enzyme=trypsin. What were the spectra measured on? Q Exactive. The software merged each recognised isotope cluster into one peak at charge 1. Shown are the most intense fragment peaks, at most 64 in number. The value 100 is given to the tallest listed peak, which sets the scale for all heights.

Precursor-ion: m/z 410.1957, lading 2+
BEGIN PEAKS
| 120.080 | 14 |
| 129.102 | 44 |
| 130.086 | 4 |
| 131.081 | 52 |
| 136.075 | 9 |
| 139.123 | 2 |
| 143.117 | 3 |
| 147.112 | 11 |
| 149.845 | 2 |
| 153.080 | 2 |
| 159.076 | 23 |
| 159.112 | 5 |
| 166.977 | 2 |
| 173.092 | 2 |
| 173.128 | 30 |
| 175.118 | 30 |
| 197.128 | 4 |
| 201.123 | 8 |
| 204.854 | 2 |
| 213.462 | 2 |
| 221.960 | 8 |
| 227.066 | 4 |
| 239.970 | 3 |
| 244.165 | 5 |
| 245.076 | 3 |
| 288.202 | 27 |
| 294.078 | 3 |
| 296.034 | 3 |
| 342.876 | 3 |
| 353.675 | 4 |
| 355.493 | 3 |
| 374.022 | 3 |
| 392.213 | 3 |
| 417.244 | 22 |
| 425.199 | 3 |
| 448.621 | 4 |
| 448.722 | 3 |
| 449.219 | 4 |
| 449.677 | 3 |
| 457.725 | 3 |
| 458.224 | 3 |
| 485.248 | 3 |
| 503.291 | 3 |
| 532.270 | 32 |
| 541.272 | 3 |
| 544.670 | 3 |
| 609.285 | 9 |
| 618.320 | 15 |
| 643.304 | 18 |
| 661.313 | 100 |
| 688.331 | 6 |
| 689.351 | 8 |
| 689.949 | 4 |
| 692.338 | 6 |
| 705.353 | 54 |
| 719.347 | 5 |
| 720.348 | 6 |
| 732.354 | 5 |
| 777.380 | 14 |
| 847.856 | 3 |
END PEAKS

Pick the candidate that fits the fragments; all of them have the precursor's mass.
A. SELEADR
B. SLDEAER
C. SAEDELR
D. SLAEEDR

Candidate C. Matched ions (b and y): 2 for A, 3 for B, 7 for C and 3 for D.

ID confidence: 99%
Annotation:
m/z 661.313: y5
m/z 131.081: a2
m/z 532.270: y4
m/z 175.118: y1
m/z 288.202: y2
m/z 159.076: b2
m/z 417.244: y3
m/z 643.304: y5-H2O
m/z 732.354: y6
m/z 227.066: int ED-H2O
m/z 245.076: int ED